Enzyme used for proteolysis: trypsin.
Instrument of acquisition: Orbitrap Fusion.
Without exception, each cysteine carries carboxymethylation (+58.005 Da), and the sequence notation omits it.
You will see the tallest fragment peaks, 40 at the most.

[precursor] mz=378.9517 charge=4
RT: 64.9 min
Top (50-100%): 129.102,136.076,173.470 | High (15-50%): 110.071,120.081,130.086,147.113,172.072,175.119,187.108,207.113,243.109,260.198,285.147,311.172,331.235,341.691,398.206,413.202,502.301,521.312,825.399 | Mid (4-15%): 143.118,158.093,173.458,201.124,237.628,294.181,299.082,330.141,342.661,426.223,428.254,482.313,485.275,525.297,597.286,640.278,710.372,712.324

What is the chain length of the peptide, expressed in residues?
14 amino acid residues.

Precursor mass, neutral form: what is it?
1511.778 Da, the result of (m/z minus 1.00728) times 4.

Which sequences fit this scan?
GKHCILDVSGNAIK
Confidence: 0.99
Alternative assignments: none close

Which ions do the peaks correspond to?
y1-H2O+: 129.102
y1+: 147.113
y1-NH3+: 130.086
b7++: 413.202
int(GNA): 243.109
y2+: 260.198
H immonium: 110.071
y5+: 502.301
b7+: 825.399
y3+: 331.235
y5-NH3+: 485.275
b5+: 597.286
y4-NH3+: 428.254
b6+: 710.372
int(SGNA): 330.141

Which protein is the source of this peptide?
Disks large homolog 2 (DLG2, Q15700), residues 769 to 782 (shared; other genes: 2).

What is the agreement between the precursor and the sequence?
The theoretical value, m/z 378.9514, yields a relative error of +0.7 ppm.

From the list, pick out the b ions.
b5, b6 and b7.